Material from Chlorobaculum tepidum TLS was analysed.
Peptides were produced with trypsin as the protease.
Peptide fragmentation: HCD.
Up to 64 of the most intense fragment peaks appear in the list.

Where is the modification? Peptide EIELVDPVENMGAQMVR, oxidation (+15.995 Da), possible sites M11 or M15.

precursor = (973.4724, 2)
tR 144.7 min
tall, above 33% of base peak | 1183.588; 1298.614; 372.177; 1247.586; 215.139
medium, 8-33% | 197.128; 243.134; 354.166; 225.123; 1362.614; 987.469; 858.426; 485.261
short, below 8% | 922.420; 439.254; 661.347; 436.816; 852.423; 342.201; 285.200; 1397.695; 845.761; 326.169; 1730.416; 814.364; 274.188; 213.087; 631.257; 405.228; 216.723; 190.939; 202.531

The modification lies on M11, hence EIELVDPVENM(ox)GAQMVR. Looking at y3+ at 405.228 and y6+ at 661.347, the match is with M11, not with M15.

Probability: 0.99
Interpreted peaks: 197.128 internal PV, 213.087 internal DP, 215.139 a2+, 225.123 b2-H2O+, 243.134 b2+, 274.188 y2+, 326.169 internal PVE, 342.201 internal ELV, 354.166 b3-H2O+, 372.177 b3+, 405.228 y3+, 485.261 b4+, 661.347 y6+, 858.426 y8-CH4SO+, 922.420 y8+, 987.469 y9-CH4SO+, 1183.588 y11-CH4SO+, 1247.586 y11+, 1298.614 y12-CH4SO+, 1362.614 y12+